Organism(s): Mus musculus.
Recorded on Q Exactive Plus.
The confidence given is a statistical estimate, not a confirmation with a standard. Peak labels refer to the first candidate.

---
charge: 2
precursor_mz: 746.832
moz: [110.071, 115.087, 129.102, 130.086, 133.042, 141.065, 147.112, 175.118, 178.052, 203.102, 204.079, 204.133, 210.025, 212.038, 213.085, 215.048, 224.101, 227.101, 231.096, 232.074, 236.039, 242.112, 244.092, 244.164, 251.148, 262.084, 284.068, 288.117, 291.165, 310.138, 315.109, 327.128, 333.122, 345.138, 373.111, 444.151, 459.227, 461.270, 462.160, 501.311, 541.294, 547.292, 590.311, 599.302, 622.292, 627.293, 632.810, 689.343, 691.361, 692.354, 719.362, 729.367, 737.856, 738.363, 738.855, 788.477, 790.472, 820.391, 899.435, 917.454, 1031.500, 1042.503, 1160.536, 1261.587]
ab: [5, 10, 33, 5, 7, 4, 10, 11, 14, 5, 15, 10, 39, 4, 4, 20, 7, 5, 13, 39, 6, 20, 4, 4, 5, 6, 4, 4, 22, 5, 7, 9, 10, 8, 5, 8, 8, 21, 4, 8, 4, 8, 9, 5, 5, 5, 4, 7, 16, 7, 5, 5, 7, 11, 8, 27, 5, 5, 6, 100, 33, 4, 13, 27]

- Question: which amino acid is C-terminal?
  It is lysine (K).

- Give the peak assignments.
  * 147.112 = y1 +K
* 204.133 = y2 +G
* 291.165 = y3 +S
* 461.270 = y5 +GL
* 590.311 = y6 +E
* 691.361 = y7 +T
* 917.454 = y9 +PE
* 459.227 = y9++
* 1031.500 = y10 +N
* 1160.536 = y11 +E
* 1261.587 = y12 +T
* 232.074 = b2 +AC[Carbamidomethyl]
* 333.122 = b3 +T
* 462.160 = b4 +E
* 129.102 = y1-H2O
* 130.086 = y1-NH3
* 622.292 = y12-H2O++
* 315.109 = b3-H2O
* 444.151 = b4-H2O
* 204.079 = a2
* 203.102 = TE-CO internal
* 213.085 = TE-H2O internal
* 227.101 = PE internal
* 231.096 = TE internal
* 244.092 = EN internal
* 262.084 = C[Carbamidomethyl]T internal
* 288.117 = TEG internal
* 327.128 = TEN-H2O internal
* 345.138 = TEN internal
* 627.293 = PETEGL internal
* 133.042 = imm. C(cam)
* 692.354 = y7 isotope

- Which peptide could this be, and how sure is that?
  AC[Carbamidomethyl]TENPETEGLSGK
Reliability: 99%

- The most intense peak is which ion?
  The ion y9 accounts for m/z 917.454: the last 9 residues (PETEGLSGK), charge 1+.

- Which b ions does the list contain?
  b2, b3 and b4.

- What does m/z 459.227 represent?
  m/z 459.227 represents y9++, namely the last 9 residues (PETEGLSGK), charge 2+.